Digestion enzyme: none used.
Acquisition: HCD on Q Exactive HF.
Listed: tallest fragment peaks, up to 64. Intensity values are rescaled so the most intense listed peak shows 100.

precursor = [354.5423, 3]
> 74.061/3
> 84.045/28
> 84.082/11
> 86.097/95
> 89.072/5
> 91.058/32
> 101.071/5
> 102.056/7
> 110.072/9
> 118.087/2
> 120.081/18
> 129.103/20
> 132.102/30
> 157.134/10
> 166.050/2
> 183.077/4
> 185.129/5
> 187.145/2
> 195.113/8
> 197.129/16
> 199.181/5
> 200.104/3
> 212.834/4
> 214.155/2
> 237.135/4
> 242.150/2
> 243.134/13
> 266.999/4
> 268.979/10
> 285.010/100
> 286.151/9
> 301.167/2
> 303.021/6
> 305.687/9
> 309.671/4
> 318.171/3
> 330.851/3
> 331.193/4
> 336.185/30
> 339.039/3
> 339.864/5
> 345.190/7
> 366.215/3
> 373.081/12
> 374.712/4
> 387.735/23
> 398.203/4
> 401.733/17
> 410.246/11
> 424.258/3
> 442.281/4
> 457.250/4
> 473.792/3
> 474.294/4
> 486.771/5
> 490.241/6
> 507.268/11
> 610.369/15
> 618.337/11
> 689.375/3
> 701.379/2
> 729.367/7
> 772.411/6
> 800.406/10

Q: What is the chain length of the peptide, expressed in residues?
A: 9 residues long.

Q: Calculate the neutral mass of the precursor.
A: 1060.605 Da = 3 × (m/z − 1.00728).

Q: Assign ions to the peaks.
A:
132.102	y1 +L
286.151	b2 +RE
490.241	b4 +FG
618.337	b5 +K
309.671	b5^2
689.375	b6 +A
345.190	b6^2
401.733	b7^2 +L
242.150	y2-H2O
243.134	y2-NH3
336.185	b6-H2O^2
457.250	b8-NH3^2
84.045	immonium E-H2O
84.082	immonium K-NH3
86.097	immonium L/I
101.071	immonium Q
102.056	immonium E
120.081	immonium F

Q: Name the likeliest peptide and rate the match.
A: REFGKALQL
Match confidence: 99%

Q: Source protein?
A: Zinc finger protein 574 (ZNF574, Q6ZN55), residues 473 to 481.

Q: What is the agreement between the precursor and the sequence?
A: Calculated m/z: 354.5416; error: +2.0 ppm.